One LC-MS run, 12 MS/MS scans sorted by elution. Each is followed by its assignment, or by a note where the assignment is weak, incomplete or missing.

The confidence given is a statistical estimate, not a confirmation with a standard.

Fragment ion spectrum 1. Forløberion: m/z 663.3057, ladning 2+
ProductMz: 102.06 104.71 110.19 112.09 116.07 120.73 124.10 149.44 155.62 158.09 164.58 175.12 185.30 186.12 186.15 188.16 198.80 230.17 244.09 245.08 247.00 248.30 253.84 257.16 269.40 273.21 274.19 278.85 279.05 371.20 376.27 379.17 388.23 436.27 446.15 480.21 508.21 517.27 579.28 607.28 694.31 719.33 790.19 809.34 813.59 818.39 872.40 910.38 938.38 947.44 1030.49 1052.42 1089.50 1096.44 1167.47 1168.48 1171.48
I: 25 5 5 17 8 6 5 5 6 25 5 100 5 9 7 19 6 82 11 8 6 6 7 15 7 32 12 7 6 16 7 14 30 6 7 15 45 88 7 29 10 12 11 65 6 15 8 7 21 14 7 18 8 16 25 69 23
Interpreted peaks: 175.12 [y_1]; 517.27 [y_4]; 230.17 [cleaved tag]; 809.34 [b_5]; 508.21 [b_2]; 388.23 [y_3]; 607.28 [b_3]; 102.06 [immonium E]; 158.09 [y_1-NH3]; 938.38 [b_6]; 1052.42 [b_7]; 112.09 [immonium R-NH3]; 371.20 [y_3-NH3]; 480.21 [a_2]; 257.16 [y_2-NH3]; 818.39 [y_7]; 947.44 [y_8]; 379.17 [b_1]; 274.19 [y_2]; 719.33 [y_6]; 244.09 [internal-EN]; 694.31 [b_4]; 245.08 [internal-DE]; 910.38 [a_6]; 446.15 [internal-SDEN]; 579.28 [a_3]
Proposed peptide: (tmt)-C(mmts)EVSDENVR
ID confidence: 99%
Chemical formula: C49[13C]4H89N14[15N]O20S2; Monoisotopic mass: 1324.5954 Da; Protein match: Myosin-binding protein C, cardiac-type (MYBPC3, A0A5F9D9Z5); Taxon: Oryctolagus cuniculus; Stretches of unproven order: none

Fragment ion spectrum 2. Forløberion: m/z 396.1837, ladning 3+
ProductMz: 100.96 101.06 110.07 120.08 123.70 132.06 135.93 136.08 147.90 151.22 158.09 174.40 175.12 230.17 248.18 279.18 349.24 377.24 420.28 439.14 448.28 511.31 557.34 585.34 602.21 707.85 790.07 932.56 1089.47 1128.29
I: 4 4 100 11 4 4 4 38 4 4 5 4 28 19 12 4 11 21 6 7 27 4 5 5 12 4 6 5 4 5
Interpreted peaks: 110.07 [immonium H]; 136.08 [immonium Y]; 175.12 [y_1]; 448.28 [b_2]; 377.24 [b_1]; 230.17 [cleaved tag]; 602.21 [y_4]; 120.08 [immonium F]; 349.24 [a_1]; 439.14 [y_3]; 420.28 [a_2]; 585.34 [b_3]; 158.09 [y_1-NH3]; 557.34 [a_3]
Proposed peptide: (tmt)-FAHYC(mmts)DR
ID confidence: 95%
Chemical formula: C49[13C]4H76N13[15N]O13S2; Monoisotopic mass: 1185.5262 Da; Protein match: [histone H3]-lysine(4) N-trimethyltransferase (SMYD1, G1TCP5); Taxon: Oryctolagus cuniculus; Stretches of unproven order: C5-D6

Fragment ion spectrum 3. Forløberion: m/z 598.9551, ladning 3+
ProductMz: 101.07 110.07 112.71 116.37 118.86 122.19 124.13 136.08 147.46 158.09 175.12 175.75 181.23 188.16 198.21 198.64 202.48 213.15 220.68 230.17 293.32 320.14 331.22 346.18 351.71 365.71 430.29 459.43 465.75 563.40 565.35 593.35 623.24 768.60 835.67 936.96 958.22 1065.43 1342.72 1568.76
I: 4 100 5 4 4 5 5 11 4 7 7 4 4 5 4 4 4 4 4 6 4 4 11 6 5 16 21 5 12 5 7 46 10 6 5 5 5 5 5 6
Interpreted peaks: 110.07 [immonium H]; 593.35 [b_3]; 430.29 [b_2]; 365.71 [b_4++]; 465.75 [b_6++]; 136.08 [immonium Y]; 331.22 [b_1]; 623.24 [y_5]; 158.09 [y_1-NH3]; 565.35 [a_3]; 175.12 [y_1]; 230.17 [cleaved tag]; 346.18 [y_3]; 1065.43 [y_9]; 101.07 [immonium Q]
Proposed peptide: (tmt)-TVYHAEEIQC(mmts)NGR
ID confidence: 99%
Chemical formula: C72[13C]4H120N21[15N]O24S2; Monoisotopic mass: 1793.8392 Da; Protein match: Cysteine and glycine rich protein 3 (CSRP3, A0A5F9CT29); Taxon: Oryctolagus cuniculus; Stretches of unproven order: A5-E6, E7-I8, Q9-C10, N11-G12

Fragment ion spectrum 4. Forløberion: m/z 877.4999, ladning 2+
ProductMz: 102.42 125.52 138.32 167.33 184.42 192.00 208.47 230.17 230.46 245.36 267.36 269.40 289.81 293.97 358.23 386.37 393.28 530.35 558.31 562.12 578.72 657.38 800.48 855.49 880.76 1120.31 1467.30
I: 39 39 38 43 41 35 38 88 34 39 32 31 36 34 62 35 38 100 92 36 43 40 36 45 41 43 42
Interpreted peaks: 530.35 [y_3]; 558.31 [b_3]; 230.17 [cleaved tag]; 358.23 [b_1]; 657.38 [b_4]
Proposed peptide: (tmt)-QAEVTFVGYPGK(tmt)
ID confidence: 90%
Chemical formula: C76[13C]8H130N16[15N]2O22; Monoisotopic mass: 1752.9816 Da; Stretches of unproven order: A2-E3, T5-Y9, P10-K12

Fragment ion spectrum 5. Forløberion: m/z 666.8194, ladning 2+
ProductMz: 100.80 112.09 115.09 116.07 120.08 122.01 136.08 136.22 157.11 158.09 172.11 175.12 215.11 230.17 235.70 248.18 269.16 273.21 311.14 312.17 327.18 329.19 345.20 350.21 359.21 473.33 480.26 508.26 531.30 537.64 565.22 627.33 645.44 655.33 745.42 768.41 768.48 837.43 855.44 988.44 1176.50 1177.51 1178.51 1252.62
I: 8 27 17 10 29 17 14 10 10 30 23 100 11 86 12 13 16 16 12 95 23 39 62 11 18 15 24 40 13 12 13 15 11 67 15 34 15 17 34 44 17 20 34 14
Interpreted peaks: 175.12 [y_1]; 312.17 [y_3-NH3]; 230.17 [cleaved tag]; 655.33 [b_3]; 345.20 [b_1]; 988.44 [y_8]; 508.26 [b_2]; 329.19 [y_3]; 855.44 [b_5]; 768.41 [b_4]; 158.09 [y_1-NH3]; 120.08 [immonium F]; 112.09 [immonium R-NH3]; 480.26 [a_2]; 837.43 [b_5-H2O]; 627.33 [a_3]; 136.08 [immonium Y]; 565.22 [y_5]; 311.14 [internal-YF]; 215.11 [y_2-NH3]; 157.11 [y_1-H2O]
Proposed peptide: (tmt)-DYFLSC(mmts)PGR
ID confidence: 99%
Chemical formula: C56[13C]4H90N13[15N]O16S2; Monoisotopic mass: 1331.6205 Da; Stretches of unproven order: P7-G8

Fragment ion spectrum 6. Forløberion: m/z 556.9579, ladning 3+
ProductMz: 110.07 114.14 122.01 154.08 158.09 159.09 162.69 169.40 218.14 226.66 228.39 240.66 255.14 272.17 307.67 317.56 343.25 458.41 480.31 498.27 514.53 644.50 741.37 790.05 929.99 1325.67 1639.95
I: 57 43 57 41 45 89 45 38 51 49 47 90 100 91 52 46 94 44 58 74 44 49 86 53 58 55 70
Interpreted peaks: 255.14 [y_2-NH3]; 343.25 [b_1]; 272.17 [y_2]; 240.66 [b_2++]; 159.09 [immonium W]; 741.37 [y_6]; 498.27 [y_4]; 480.31 [b_2]; 110.07 [immonium H]; 158.09 [y_1-NH3]
Proposed peptide: (tmt)-LHC(mmts)SVIGWPEPR
ID confidence: 90%
Chemical formula: C72[13C]4H118N19[15N]O18S2; Monoisotopic mass: 1667.8479 Da; Protein match: Myomesin-1 (MYOM1, A0A5F9DAG5); Taxon: Oryctolagus cuniculus; Stretches of unproven order: C3-I6, G7-W8, P9-E10, P11-R12

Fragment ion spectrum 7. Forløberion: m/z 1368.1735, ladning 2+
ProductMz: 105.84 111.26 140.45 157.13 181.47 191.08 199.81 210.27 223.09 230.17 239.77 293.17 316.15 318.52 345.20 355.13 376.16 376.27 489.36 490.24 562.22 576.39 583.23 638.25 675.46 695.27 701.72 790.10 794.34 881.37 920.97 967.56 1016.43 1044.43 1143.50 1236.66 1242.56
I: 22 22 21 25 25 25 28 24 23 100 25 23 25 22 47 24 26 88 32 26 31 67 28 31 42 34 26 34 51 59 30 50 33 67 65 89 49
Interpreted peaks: 230.17 [cleaved tag]; 1236.66 [y_9]; 376.27 [y_1]; 576.39 [y_3]; 1044.43 [b_8]; 1143.50 [b_9]; 881.37 [b_7]; 794.34 [b_6]; 967.56 [y_6]; 1242.56 [b_10]; 345.20 [b_1]; 675.46 [y_4]; 695.27 [b_5]; 1016.43 [a_8]; 489.36 [y_2]; 638.25 [b_4]; 562.22 [internal-PGDYE]; 316.15 [internal-EVS]
Proposed peptide: (tmt)-DGSC(mmts)GVSYVVQEPGDYEVSIK(tmt)
ID confidence: 99%
Chemical formula: C113[13C]8H189N25[15N]2O40S2; Monoisotopic mass: 2734.3236 Da; Protein match: Filamin C (FLNC, A0A5F9DNN5); Taxon: Oryctolagus cuniculus; Stretches of unproven order: G2-C4, Q11-E12, P13-D15, Y16-E17

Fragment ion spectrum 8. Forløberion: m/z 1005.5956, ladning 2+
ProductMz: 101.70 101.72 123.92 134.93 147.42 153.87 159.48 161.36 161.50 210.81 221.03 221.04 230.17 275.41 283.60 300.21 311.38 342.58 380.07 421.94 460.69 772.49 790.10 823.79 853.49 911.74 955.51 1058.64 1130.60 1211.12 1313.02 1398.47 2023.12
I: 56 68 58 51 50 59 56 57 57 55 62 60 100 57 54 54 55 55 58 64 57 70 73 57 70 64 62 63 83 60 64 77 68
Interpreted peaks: 230.17 [cleaved tag]; 772.49 [y_4]; 853.49 [b_6]; 1058.64 [y_7]
Proposed peptide: (tmt)-GPEVQLVAQSPWLK(tmt)
ID confidence: 60%

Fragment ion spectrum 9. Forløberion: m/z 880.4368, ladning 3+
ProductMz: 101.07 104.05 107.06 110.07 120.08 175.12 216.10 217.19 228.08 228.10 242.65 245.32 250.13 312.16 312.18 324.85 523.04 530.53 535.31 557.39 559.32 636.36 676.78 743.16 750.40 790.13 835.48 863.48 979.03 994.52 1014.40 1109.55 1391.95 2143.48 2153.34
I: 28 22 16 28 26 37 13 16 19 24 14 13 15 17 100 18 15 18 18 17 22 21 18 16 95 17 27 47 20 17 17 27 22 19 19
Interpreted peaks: 312.18 [y_2]; 750.40 [b_5]; 863.48 [b_6]; 175.12 [y_1]; 101.07 [immonium Q]; 110.07 [immonium H]; 1109.55 [b_8]; 120.08 [immonium F]; 104.05 [immonium M]; 636.36 [b_4]; 535.31 [b_3]; 994.52 [b_7]; 216.10 [internal-TN]
Proposed peptide: (tmt)-ASFTNIMDTQFEVTGLVEDHR
ID confidence: 90%
Chemical formula: C112[13C]4H180N29[15N]O38S; Monoisotopic mass: 2638.2900 Da; Stretches of unproven order: A1-F3, T9-D19

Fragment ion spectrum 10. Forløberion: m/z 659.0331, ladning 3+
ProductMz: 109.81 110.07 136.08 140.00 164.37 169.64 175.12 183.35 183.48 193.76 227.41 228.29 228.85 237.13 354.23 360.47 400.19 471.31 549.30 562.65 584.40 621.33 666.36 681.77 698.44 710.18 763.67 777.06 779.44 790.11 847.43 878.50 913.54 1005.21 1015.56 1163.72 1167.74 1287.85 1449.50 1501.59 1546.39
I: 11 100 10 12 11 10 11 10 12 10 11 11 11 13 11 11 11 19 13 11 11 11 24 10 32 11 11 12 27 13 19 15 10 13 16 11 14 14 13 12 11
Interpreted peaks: 110.07 [immonium H]; 698.44 [b_4]; 779.44 [y_6]; 666.36 [y_5]; 471.31 [b_2]; 847.43 [b_5]; 1015.56 [y_8]; 878.50 [y_7]; 549.30 [b_7++]; 237.13 [internal-HV]; 584.40 [b_3]; 175.12 [y_1]; 136.08 [immonium Y]
Proposed peptide: (tmt)-QLLNC(mmts)LHVITLYNR
ID confidence: 99%
Chemical formula: C85[13C]4H148N23[15N]O22S2; Monoisotopic mass: 1974.0746 Da; Protein match: Glycogen phosphorylase, muscle form (PYGM, P00489); Taxon: Oryctolagus cuniculus; Stretches of unproven order: Q1-L2, T10-N13

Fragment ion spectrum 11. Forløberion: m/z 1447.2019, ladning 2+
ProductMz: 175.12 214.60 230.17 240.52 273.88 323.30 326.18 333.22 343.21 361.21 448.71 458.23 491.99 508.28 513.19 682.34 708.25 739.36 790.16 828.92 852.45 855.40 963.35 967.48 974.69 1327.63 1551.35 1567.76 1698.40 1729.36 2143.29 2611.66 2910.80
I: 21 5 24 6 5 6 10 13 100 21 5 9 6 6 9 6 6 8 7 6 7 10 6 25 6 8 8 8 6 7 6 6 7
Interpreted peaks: 343.21 [y_3]; 967.48 [b_7]; 230.17 [cleaved tag]; 175.12 [y_1]; 361.21 [b_1]; 333.22 [a_1]; 326.18 [y_3-NH3]; 855.40 [y_8]; 458.23 [y_4]; 513.19 [internal-PQGDD]; 1567.76 [y_15]; 739.36 [b_5]; 852.45 [b_6]; 508.28 [b_2]; 682.34 [b_4]
Proposed peptide: (tmt)-MFSSGIDLMDVGSDLLQPQGDDPAR
ID confidence: 90%
Chemical formula: C120[13C]4H198N31[15N]O43S2; Monoisotopic mass: 2892.3836 Da; Protein match: Heteroous nuclear ribonucleoprotein L (HNRNPL, G1U3I5); Taxon: Oryctolagus cuniculus; Stretches of unproven order: L8-D10, V11-Q17, P18-D21, P23-A24

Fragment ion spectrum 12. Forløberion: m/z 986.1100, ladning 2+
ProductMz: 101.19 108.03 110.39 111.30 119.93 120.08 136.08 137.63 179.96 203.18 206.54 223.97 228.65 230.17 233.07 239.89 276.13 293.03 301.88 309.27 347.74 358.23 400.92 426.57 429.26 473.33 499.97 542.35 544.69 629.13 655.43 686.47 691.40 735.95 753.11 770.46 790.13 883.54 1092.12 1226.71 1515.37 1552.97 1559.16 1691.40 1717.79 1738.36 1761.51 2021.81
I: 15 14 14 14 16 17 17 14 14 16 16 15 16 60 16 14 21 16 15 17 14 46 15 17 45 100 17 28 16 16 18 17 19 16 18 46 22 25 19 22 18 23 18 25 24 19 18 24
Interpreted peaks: 473.33 [y_2]; 230.17 [cleaved tag]; 770.46 [b_5]; 358.23 [b_1]; 429.26 [b_2]; 542.35 [b_3]; 883.54 [b_6]; 655.43 [b_4]; 120.08 [immonium F]
Proposed peptide: (tmt)-QALLDIAGLFQVPK(tmt)
ID confidence: 99%
Chemical formula: C87[13C]8H157N19[15N]2O23; Monoisotopic mass: 1970.1970 Da; Protein match: Carnitine O-palmitoyltransferase 1, muscle isoform (CPT1B, A0A5F9DHN6); Taxon: Oryctolagus cuniculus; Stretches of unproven order: A7-V12, P13-K14

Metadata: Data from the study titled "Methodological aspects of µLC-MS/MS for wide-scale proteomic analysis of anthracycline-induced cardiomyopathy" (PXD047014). The sample was obtained from Oryctolagus cuniculus. Experimental condition: strain: New Zealand White; material: left ventricular myocardium; tmt channels: daunorubicin-treated and saline control, 3 animals each. The sample was digested using trypsin. Fragmentation by HCD; spectra measured on Q Exactive.